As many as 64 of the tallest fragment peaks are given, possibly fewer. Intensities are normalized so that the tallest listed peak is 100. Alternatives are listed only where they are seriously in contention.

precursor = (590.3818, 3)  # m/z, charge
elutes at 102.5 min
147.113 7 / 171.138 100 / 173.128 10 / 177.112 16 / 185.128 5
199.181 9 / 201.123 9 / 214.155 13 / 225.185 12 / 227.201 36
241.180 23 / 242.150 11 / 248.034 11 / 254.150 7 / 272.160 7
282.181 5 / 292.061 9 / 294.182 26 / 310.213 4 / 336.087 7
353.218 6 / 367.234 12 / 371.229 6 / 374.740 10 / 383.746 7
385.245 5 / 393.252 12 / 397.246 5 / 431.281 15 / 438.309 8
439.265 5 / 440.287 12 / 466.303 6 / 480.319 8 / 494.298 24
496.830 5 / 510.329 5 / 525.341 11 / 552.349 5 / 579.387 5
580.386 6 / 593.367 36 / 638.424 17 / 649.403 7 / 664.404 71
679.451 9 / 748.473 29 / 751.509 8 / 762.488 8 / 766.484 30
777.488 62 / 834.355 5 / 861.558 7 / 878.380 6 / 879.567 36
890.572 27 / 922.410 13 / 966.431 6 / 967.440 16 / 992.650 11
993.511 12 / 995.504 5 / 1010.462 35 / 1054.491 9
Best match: ALK(cam)PLVSLLLAVTVFK, probability 0.40; (cam)-ALKPLVSLLLAVTVFK, probability 0.20; something else, probability 0.40
The doubt is over which residue is modified.
Precursor neutral mass: 1768.124 Da
Peak labels (first sequence):
mz,ion
147.11,y1
173.13,internal SL-28
177.11,b3-17^2
185.13,b2
201.12,internal SL
254.15,internal AVT-18
272.16,internal AVT
282.18,b5-17^2
294.18,y2
310.21,internal PLV
353.22,b3-17
371.23,internal AVTV
374.74,b7-18^2
383.75,b7^2
385.25,internal LAVT
393.25,y3
397.25,internal PLVS
431.28,b8-18^2
440.29,b8^2
494.30,y4
496.83,b9^2
510.33,internal PLVSL
580.39,b5
593.37,y5
638.42,b12^2
664.40,y6
679.45,b6
748.47,b7-18
766.48,b7
777.49,y7
861.56,b8-18
879.57,b8
890.57,y8
992.65,b9

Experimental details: The biological material was derived from Drosophila melanogaster. Digestion: trypsin. Instrument: Orbitrap Eclipse, HCD.